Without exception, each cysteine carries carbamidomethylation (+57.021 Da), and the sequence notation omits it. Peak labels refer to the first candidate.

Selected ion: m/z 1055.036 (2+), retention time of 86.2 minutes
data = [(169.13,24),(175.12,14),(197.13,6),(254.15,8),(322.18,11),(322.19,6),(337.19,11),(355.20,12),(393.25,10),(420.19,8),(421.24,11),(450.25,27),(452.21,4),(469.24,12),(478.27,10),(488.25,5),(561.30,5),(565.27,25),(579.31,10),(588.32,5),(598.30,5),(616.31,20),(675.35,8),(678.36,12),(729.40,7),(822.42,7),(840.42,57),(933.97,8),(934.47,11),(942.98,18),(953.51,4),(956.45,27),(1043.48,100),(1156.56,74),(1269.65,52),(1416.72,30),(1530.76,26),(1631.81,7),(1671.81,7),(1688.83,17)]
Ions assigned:
* 175.12 = y1 +R
* 322.19 = y2 +F
* 450.25 = y3 +Q
* 565.27 = y4 +D
* 678.36 = y5 +L
* 956.45 = y7 +DY
* 1043.48 = y8 +S
* 1156.56 = y9 +L
* 1269.65 = y10 +L
* 1416.72 = y11 +F
* 1530.76 = y12 +N
* 1631.81 = y13 +T
* 1688.83 = y14 +G
* 942.98 = y16(2+) +PV
* 322.18 = b3 +(pyro)-QLP
* 421.24 = b4 +V
* 478.27 = b5 +G
* 579.31 = b6 +T
* 840.42 = b8 +NF
* 953.51 = b9 +L
* 1671.81 = y14-NH3
* 933.97 = y16-H2O(2+)
* 934.47 = y16-NH3(2+)
* 561.30 = b6-H2O
* 675.35 = b7-H2O
* 822.42 = b8-H2O
* 197.13 = a2
* 393.25 = a4
* 254.15 = internal-PVG
* 355.20 = internal-PVGT
* 420.19 = internal-GTNF
* 469.24 = internal-PVGTN
* 616.31 = internal-PVGTNF
Ranked matches:
#1 (pyro)-QLPVGTNFLLSDYLDQFR (99%)
Formula: C98H145N23O29
Share of listed intensity explained: 91%
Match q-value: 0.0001
Taxon: Synechocystis sp.
Observed mass: 2108.057 Da

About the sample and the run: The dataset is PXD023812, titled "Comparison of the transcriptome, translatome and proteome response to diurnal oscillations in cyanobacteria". The sample was sourced from Synechocystis sp. PCC 6803 substr. GT-I. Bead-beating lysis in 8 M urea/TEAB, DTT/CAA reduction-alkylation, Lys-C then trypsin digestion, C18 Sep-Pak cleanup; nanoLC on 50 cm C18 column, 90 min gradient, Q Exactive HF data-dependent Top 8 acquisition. Experimental condition: strain: PCC 6803 substrain GT-I; material: cells; medium: BG-11; setting: turbidostat photobioreactor, artificial day-night light regime, 7% CO2. Proteolytic enzyme: trypsin. Instrument used: Q Exactive HF. Fragmentation used: HCD.